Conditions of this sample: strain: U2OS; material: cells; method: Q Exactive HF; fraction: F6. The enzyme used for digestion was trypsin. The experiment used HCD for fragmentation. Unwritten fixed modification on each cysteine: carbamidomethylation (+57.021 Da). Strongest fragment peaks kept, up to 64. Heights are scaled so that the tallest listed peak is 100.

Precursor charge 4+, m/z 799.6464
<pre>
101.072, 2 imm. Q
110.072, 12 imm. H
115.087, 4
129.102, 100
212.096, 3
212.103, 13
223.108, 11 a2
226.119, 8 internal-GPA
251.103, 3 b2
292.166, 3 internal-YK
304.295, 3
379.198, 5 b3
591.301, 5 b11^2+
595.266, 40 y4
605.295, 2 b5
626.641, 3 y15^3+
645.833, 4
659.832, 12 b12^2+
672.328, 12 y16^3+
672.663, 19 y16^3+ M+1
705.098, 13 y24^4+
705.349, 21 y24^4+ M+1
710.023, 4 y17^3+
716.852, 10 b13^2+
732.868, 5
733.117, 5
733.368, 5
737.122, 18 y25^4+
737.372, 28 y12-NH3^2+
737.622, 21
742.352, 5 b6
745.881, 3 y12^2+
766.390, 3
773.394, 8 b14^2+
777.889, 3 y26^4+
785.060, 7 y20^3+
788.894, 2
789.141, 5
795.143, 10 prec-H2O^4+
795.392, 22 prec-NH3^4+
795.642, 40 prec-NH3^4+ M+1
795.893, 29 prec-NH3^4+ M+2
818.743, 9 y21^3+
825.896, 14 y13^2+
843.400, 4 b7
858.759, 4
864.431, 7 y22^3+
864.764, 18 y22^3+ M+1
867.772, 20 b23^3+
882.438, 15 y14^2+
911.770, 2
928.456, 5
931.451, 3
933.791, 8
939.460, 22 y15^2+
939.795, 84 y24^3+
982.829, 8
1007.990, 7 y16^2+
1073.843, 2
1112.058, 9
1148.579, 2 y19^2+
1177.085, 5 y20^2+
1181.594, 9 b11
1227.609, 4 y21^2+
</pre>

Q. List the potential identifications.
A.
- SYKPEHTGPALHNLCGQKPTIRDPYCR	99%